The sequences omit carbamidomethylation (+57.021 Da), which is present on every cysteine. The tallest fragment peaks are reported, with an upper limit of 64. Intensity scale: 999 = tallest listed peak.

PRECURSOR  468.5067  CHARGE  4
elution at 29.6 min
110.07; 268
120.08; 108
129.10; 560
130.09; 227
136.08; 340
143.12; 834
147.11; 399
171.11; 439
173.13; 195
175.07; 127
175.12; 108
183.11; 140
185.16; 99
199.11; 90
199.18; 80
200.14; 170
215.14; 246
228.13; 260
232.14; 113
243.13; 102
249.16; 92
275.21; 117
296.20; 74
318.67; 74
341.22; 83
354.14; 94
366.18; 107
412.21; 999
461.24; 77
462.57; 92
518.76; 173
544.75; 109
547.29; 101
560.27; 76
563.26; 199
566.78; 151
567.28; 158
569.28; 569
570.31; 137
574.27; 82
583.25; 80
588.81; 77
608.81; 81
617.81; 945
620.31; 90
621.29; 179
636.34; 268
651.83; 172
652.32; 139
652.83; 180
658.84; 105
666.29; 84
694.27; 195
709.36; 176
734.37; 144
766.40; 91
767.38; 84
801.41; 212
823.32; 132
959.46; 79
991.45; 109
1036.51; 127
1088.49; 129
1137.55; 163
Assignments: [(147.11, "y1 +K"), (275.21, "y2 +K"), (801.41, "y7"), (658.84, "y11 2+"), (709.36, "y12 2+ +T"), (228.13, "b2 +LN"), (341.22, "b3 +L"), (129.10, "y1-H2O"), (130.09, "y1-NH3"), (570.31, "y10-NH3 2+"), (200.14, "a2")]
Candidates, best first:
1) LNLLTCQVKPNAEDKK - 0.90
Mods: only the fixed ones; Molecular formula: C80H139N23O26S; Calculated monoisotopic mass: 1869.9982 Da; Mass error: -0.3 ppm; Cleavages seen: 7 of 15; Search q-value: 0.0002; Observed mass: 1869.998 Da; Stretches of unproven order: L1-N2, C6-K9, P10-D14

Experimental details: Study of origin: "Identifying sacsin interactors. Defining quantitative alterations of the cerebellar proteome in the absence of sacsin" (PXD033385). Species listed for the study: Homo sapiens and Mus musculus. Sample details: strain: C57BL/6; material: cerebellum; genotype: wild type; extract: whole tissue lysate (8 M urea); method: Orbitrap Exploris 480. Protease: trypsin. Precursors were fragmented using HCD.